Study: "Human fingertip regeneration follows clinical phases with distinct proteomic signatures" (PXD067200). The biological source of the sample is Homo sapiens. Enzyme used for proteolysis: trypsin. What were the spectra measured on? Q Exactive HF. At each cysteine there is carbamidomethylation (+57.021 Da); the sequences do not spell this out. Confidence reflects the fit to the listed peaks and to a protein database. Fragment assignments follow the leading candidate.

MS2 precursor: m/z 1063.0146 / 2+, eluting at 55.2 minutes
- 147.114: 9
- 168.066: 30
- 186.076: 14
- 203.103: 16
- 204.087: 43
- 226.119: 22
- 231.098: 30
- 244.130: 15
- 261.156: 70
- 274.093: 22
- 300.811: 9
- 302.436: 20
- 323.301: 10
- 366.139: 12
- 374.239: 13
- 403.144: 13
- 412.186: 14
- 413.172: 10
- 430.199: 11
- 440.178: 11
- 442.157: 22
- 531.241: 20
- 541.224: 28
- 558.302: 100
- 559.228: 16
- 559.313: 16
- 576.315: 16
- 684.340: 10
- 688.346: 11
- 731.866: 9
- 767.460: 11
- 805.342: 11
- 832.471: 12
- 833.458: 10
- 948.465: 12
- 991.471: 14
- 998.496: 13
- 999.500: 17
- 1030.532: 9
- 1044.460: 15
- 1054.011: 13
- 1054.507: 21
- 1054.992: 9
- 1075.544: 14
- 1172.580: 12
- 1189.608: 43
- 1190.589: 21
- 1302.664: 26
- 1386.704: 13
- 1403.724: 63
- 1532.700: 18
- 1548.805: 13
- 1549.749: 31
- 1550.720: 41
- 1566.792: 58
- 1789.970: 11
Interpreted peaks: [(147.114, "y1"), (261.156, "y2"), (374.239, "y3"), (576.315, "y4"), (832.471, "y6"), (1075.544, "y8"), (1189.608, "y9"), (1302.664, "y10"), (1403.724, "y11"), (1566.792, "y12"), (231.098, "b2"), (403.144, "b4"), (559.228, "b6"), (244.130, "y2-NH3"), (558.302, "y4-H2O"), (1172.580, "y9-NH3"), (1386.704, "y11-NH3"), (1548.805, "y12-H2O"), (1549.749, "y12-NH3"), (442.157, "b5-H2O"), (541.224, "b6-H2O"), (805.342, "b8-H2O"), (1532.700, "b14-NH3"), (203.103, "a2"), (531.241, "a6"), (1054.011, "parent-H2O 2+"), (1054.507, "parent-NH3 2+")]
Peptide matches: {"TEGDGVYTLNNEKQW(ox)INK": 0.90}
Chemical formula: C92H141N25O33
Precursor mass error: +1.1 ppm
Source protein: Haptoglobin (HP, P00738)
Neutral mass: 2124.015 Da
Residues the ladder does not order: T1-E2, G3-D4, G5-V6, N11-E12, K13-Q14